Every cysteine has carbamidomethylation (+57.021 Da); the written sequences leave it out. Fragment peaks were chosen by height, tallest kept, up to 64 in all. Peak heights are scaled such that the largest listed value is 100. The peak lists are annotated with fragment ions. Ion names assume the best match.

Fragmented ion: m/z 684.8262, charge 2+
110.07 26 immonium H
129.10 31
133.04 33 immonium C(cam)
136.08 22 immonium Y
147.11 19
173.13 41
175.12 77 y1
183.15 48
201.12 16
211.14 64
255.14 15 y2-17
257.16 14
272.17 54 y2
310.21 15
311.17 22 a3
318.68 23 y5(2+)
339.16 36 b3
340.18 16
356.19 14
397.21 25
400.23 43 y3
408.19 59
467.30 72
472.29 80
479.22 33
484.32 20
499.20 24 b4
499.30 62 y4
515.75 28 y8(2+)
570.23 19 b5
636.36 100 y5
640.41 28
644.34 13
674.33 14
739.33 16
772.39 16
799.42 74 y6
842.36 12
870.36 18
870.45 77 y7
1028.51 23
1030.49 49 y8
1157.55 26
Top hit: (-17.03)-QNLCAYHVQPR
Chance of being right: 99%
Other candidates: none
PTMs: cyclisation to pyroglutamate on the N-terminus
Precursor mass error: -1.9 ppm
Matched intensity: 52%
Bond coverage: 8 of 10
From protein: Deleted in azoospermia-like (DAZL, Q92904)
Residues: 117-127
Species: Homo sapiens

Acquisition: In terms of species, the sample is from Homo sapiens. Sample details: clinical group: histologically normal; time: adult; material: ovary; extract: SDS-PAGE gel protein fractionation; method: gel fractionation, LTQ Orbitrap Elite; fraction: 18. Protein cleavage by trypsin. Fragmented by HCD.